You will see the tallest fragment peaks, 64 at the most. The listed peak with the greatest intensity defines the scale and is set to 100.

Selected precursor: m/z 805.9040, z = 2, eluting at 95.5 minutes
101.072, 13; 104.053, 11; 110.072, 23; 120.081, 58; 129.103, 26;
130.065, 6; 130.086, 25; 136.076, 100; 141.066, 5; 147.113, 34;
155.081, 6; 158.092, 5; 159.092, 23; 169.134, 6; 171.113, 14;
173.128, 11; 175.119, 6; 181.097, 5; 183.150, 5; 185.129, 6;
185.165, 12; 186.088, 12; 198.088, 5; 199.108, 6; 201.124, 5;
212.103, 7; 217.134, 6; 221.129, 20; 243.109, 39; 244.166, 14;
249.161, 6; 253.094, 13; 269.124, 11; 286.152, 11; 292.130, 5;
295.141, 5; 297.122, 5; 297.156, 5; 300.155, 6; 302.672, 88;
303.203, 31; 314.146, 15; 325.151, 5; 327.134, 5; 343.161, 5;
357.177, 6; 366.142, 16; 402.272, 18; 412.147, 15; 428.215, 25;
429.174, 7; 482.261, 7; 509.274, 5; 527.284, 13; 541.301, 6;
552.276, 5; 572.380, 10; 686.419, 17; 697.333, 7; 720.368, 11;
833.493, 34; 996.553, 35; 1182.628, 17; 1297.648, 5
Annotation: 147.11: y1 +K; 303.20: y3 +GV; 402.27: y4 +V; 572.38: y6 +GL; 686.42: y7 +N; 833.49: y8 +F; 996.55: y9 +Y; 1182.63: y10 +W; 1297.65: y11 +D; 243.11: b3 +AGN; 314.15: b4 +A; 429.17: b5 +D; 129.10: y1-H2O; 130.09: y1-NH3; 297.12: b4-NH3; 412.15: b5-NH3; 101.07: a2; 286.15: a4; 158.09: int NA-CO; 171.11: int GL; 186.09: int NA; 120.08: F immonium; 136.08: Y immonium; 159.09: W immonium
Match: AGNADWYFNGLVGVK - very high, 99%
PTMs: none | Calculated monoisotopic mass: 1609.7889 Da | Backbone bonds with an ion: 10 of 14 | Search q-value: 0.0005 | Stretches of unproven order: A1-N3, G10-L11, G13-V14

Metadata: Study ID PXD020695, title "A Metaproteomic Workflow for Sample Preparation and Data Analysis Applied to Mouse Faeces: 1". Conditions of this sample: organism: mouse gut metagenome; material: faeces. Proteolysis: trypsin. Instrument: Q Exactive HF; fragmentation: HCD.